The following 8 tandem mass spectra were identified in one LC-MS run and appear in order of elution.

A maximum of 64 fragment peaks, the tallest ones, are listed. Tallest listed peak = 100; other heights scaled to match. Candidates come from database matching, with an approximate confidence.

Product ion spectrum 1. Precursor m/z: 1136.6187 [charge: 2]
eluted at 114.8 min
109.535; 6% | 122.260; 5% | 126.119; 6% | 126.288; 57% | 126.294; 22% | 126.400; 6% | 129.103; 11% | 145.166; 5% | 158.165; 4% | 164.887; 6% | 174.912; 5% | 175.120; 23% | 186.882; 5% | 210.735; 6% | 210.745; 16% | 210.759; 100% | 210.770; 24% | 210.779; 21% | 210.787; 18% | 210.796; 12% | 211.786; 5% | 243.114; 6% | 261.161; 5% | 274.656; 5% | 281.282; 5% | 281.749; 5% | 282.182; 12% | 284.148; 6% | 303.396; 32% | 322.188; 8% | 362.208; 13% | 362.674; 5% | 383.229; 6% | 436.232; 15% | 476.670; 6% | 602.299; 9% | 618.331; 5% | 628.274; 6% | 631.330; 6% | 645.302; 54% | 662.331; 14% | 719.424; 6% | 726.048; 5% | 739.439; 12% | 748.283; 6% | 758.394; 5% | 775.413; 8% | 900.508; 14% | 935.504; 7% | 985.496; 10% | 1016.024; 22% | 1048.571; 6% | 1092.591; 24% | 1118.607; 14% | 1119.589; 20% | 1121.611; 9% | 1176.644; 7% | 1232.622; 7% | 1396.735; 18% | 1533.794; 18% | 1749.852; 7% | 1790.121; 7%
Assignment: KLPAITDHGYQLSENVAIFR (very high)
Fragment ions: y_1 (175.120) | y_2 (322.188) | y_6 (719.424) | y_8 (935.504) | y_9 (1048.571) | y_10 (1176.644) | y_12 (1396.735) | y_13 (1533.794) | y_15 (1749.852) | y_18++ (1016.024) | b_7 (739.439) | y_13-H2O++ (758.394)

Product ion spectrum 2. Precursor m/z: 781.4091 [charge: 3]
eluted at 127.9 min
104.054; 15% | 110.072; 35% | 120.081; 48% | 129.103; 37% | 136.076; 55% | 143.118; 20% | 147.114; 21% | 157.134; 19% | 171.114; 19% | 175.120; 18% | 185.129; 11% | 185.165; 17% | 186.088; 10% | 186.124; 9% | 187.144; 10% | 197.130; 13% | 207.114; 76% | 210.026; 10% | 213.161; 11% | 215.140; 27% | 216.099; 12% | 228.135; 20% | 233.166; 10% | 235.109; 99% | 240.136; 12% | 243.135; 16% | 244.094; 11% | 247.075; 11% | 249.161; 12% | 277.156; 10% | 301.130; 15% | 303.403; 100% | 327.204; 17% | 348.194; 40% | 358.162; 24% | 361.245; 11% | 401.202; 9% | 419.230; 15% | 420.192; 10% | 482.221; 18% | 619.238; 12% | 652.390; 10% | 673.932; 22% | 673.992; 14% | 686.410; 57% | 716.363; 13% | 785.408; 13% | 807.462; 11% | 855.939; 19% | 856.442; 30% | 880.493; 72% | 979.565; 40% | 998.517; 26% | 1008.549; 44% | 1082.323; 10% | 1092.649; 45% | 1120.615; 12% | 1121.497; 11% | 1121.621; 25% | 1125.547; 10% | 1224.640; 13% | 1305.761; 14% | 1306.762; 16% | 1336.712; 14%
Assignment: SFIAGGVGGMC(cam)NVLVGHPLDTIK (very high)
Fragment ions: y_1 (147.114) | y_3 (361.245) | y_6 (686.410) | y_8 (880.493) | y_9 (979.565) | y_10 (1092.649) | y_12 (1305.761) | y_16++ (855.939) | b_2 (235.109) | b_3 (348.194) | b_4 (419.230) | y_1-H2O (129.103) | a_2 (207.114) | internal IA-CO (157.134) | internal IA (185.129) | internal VL-CO (185.165) | internal AGG (186.088) | internal TI-CO (187.144) | internal TI-H2O (197.130) | internal VL (213.161) | internal TI (215.140) | internal NVL (327.204) | imm(M) (104.054) | imm(H) (110.072) | imm(F) (120.081) | y_16++ isotope (856.442) | y_12 isotope (1306.762)

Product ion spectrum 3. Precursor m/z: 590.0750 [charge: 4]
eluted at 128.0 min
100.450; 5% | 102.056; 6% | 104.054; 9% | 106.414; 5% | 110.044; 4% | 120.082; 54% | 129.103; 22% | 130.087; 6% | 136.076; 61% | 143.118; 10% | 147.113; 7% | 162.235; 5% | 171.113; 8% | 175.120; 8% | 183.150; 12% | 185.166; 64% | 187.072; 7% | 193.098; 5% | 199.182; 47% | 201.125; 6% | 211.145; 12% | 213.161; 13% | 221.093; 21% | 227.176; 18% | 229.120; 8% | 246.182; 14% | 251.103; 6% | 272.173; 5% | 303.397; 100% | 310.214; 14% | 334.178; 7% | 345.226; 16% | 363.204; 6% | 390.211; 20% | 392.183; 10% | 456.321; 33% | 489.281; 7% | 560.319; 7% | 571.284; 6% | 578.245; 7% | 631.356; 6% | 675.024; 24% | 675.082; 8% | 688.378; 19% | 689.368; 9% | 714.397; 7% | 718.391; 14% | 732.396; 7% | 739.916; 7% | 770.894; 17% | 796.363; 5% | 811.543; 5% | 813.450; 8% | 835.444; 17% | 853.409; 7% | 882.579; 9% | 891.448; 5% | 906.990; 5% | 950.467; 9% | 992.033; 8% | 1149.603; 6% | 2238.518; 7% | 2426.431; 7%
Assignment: VIYGLGEFNDMVHANKIPIVK (high)
Fragment ions: y_1 (147.113) | y_2 (246.182) | y_4 (456.321) | y_7 (811.543) | y_8 (882.579) | y_13++ (739.916) | y_14++ (813.450) | b_2 (213.161) | b_7 (732.396) | y_1-H2O (129.103) | y_1-NH3 (130.087) | a_2 (185.166) | internal PIV (310.214) | internal IYG (334.178) | imm(E) (102.056) | imm(M) (104.054) | imm(F) (120.082) | imm(Y) (136.076)

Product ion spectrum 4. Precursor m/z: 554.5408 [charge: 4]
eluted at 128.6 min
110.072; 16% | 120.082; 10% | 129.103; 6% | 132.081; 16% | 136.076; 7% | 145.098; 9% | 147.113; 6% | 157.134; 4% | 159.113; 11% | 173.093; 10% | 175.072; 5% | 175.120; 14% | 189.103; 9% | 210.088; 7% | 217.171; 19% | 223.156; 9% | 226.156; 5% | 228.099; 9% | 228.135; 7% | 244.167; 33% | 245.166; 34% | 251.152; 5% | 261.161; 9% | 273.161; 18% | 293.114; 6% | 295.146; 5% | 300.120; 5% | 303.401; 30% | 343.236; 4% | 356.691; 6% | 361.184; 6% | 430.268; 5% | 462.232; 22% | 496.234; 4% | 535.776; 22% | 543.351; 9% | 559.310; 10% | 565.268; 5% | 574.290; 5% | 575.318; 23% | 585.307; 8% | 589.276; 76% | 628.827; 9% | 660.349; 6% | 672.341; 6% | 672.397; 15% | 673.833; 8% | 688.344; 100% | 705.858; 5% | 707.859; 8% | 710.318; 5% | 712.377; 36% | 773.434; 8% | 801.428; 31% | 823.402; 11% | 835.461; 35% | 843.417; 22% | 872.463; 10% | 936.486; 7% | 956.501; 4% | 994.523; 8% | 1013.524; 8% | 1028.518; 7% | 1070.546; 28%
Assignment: RPGYDVIASSVGGLMHITGER (very high)
Fragment ions: y_1 (175.120) | y_3 (361.184) | y_4 (462.232) | y_5 (575.318) | y_6 (712.377) | y_6++ (356.691) | y_7 (843.417) | y_8 (956.501) | y_9 (1013.524) | y_10 (1070.546) | y_10++ (535.776) | y_11++ (585.307) | y_12++ (628.827) | y_13++ (672.341) | y_14++ (707.859) | b_5 (589.276) | b_6 (688.344) | b_7 (801.428) | b_8 (872.463) | b_10-H2O (1028.518) | a_6 (660.349) | a_7 (773.434) | internal SS (175.072) | internal HI-CO (223.156) | internal GGL (228.135) | internal HI (251.152) | imm(H) (110.072) | imm(Y) (136.076)

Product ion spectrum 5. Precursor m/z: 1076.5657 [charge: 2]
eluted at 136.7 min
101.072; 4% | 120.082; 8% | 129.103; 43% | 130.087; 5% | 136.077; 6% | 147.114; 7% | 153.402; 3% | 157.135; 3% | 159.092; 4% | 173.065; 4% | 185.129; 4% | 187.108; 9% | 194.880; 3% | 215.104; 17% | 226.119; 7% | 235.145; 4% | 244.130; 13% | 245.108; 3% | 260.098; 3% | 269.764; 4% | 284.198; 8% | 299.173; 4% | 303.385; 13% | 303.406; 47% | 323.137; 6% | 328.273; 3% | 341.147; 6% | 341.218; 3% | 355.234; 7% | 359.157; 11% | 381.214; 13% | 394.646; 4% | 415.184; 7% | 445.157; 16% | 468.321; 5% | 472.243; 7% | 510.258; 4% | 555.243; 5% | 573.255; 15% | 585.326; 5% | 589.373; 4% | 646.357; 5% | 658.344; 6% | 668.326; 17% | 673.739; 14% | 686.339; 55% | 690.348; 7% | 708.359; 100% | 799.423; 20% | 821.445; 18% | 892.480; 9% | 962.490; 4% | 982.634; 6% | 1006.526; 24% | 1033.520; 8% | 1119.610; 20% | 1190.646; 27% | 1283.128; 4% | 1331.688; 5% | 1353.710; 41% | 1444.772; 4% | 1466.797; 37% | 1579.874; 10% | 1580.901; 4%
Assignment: DVDDKIIYALNALPTESFK (very high)
Fragment ions: y_1 (147.114) | y_3 (381.214) | y_4 (510.258) | y_6 (708.359) | y_7 (821.445) | y_8 (892.480) | y_9 (1006.526) | y_10 (1119.610) | y_11 (1190.646) | y_12 (1353.710) | y_13 (1466.797) | y_14 (1579.874) | b_2 (215.104) | b_4 (445.157) | b_5 (573.255) | b_6 (686.339) | b_7 (799.423) | b_8 (962.490) | b_9 (1033.520) | b_12 (1331.688) | b_13 (1444.772) | y_1-H2O (129.103) | y_1-NH3 (130.087) | y_6-H2O (690.348) | b_5-H2O (555.243) | b_6-H2O (668.326) | a_2 (187.108) | a_6 (658.344) | internal AL-CO (157.135) | internal AL (185.129) | internal DK (244.130) | internal ALN (299.173) | internal DDK (359.157) | internal PTES (415.184) | internal DDKI (472.243) | imm(F) (120.082) | imm(Y) (136.077)

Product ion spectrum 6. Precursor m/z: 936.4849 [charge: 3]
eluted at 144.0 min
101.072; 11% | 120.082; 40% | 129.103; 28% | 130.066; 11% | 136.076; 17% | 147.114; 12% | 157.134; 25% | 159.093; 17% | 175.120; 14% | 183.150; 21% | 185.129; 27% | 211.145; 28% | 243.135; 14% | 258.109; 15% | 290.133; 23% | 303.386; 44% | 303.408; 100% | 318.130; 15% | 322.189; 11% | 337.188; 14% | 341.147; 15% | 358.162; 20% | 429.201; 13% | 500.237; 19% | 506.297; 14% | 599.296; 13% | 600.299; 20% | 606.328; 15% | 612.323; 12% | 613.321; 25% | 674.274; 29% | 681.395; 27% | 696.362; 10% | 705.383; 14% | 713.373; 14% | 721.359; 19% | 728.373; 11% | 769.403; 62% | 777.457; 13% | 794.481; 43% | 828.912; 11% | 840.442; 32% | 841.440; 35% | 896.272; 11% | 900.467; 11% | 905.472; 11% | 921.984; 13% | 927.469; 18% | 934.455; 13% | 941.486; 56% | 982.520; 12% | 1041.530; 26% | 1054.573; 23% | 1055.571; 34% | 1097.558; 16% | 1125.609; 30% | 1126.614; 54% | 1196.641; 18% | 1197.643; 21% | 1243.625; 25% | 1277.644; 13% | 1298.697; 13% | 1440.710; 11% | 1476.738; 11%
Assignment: IAADELITLANELYKDEAIDVTQMK (very high)
Fragment ions: y_1 (147.114) | y_5 (606.328) | y_6 (721.359) | y_8 (905.472) | y_11 (1277.644) | y_12 (1440.710) | y_16++ (934.455) | y_18++ (1041.530) | b_2 (185.129) | b_5 (500.237) | b_6 (613.321) | b_11 (1125.609) | y_1-H2O (129.103) | a_2 (157.134) | imm(Q) (101.072) | imm(Y) (136.076)
Further peaks fit a co-eluting peptide: IKENPLVPLGC(cam)LATTAALTAGLYNFR/3 at m/z 935.18, with y_1 (175.120) | y_2 (322.189) | y_4 (599.296) | y_6 (769.403) | b_7 (794.481) | y_7 (840.442) | y_8 (941.486) | y_9 (1054.573) | y_11 (1196.641)

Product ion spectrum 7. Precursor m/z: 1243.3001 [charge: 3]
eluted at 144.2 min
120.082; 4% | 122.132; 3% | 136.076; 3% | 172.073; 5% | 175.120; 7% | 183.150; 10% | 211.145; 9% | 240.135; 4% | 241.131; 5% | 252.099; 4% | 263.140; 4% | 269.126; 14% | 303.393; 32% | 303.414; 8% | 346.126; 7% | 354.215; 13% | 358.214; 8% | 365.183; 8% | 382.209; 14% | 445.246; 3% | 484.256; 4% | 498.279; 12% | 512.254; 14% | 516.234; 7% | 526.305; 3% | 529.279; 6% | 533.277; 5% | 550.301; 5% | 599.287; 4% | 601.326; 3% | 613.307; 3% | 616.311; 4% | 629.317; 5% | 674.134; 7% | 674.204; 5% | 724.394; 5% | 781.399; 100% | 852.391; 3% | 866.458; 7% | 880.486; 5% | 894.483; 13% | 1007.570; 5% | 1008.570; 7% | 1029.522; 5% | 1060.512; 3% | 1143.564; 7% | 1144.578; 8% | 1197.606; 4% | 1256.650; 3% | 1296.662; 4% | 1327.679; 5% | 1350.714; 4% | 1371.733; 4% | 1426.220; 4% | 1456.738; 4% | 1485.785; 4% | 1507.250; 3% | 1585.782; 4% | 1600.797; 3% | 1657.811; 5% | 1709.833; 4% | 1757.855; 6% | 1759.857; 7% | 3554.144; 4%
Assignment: GNPLFSVYDQMNPVVTVQQNFDNLLIPADHVSR (high)
Fragment ions: y_1 (175.120) | y_4 (498.279) | y_5 (613.307) | y_7 (781.399) | y_8 (894.483) | y_9 (1007.570) | y_26++ (1507.250) | b_2 (172.073) | b_3 (269.126) | b_4 (382.209) | b_5 (529.279) | b_6 (616.311) | b_3-NH3 (252.099) | b_4-NH3 (365.183) | b_5-NH3 (512.254) | b_6-NH3 (599.287) | a_3 (241.131) | a_4 (354.215) | internal PL-CO (183.150) | internal PL (211.145) | internal VY (263.140) | internal PLF (358.214) | internal PLFS (445.246) | imm(F) (120.082) | imm(Y) (136.076)
Further peaks fit a co-eluting peptide: TEDIGIVTAEEALNYGFSGVMLR/2 at m/z 1243.13, with b_3 (346.126) | b_5 (516.234) | b_6 (629.317) | y_8 (866.458) | y_9 (1029.522) | y_10 (1143.564) | y_11 (1256.650) | y_13 (1456.738) | y_14 (1585.782) | y_16 (1757.855)

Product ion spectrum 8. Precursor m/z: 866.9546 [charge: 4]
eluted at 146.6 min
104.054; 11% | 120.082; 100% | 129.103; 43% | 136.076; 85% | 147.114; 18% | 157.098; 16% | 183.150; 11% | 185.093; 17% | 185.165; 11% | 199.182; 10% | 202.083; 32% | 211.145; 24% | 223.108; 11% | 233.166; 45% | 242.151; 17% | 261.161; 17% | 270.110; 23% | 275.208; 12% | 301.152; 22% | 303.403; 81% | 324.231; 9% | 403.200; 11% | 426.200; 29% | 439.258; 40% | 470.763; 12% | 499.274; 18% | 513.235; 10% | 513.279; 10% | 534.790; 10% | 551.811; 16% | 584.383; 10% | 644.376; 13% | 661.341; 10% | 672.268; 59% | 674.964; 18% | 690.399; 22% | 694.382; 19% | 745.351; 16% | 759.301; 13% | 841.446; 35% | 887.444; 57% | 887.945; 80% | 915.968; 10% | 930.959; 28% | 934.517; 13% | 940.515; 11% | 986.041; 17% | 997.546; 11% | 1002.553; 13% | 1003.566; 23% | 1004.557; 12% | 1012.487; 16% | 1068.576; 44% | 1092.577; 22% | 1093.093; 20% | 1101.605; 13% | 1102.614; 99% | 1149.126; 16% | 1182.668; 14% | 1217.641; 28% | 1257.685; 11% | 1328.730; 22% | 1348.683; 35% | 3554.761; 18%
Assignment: LFPLLDPSAFVGALYSPGDGVMDPAMLC(cam)AALKK (high)
Fragment ions: y_1 (147.114) | y_2 (275.208) | y_6 (690.399) | y_8 (934.517) | y_10 (1102.614) | y_10++ (551.811) | y_11 (1217.641) | y_12 (1348.683) | y_17++ (887.444) | y_18++ (930.959) | y_19++ (1012.487) | b_2 (261.161) | b_5 (584.383) | b_10 (1101.605) | b_12 (1257.685) | b_13 (1328.730) | y_1-H2O (129.103) | b_11-H2O (1182.668) | a_2 (233.166) | internal VG (157.098) | internal PL-CO (183.150) | internal PS (185.093) | internal PL (211.145) | internal GAL (242.151) | internal PGD (270.110) | internal PLL (324.231) | internal PSAF (403.200) | internal PGDGV (426.200) | internal PLLD (439.258) | imm(M) (104.054) | imm(F) (120.082) | imm(Y) (136.076) | y_17++ isotope (887.945)

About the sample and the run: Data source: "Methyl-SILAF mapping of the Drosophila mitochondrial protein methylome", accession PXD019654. The sample was taken from Drosophila melanogaster. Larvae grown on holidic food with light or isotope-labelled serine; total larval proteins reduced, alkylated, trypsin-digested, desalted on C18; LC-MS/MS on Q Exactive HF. Protein digestion was performed with trypsin. Fragment ions were generated by HCD.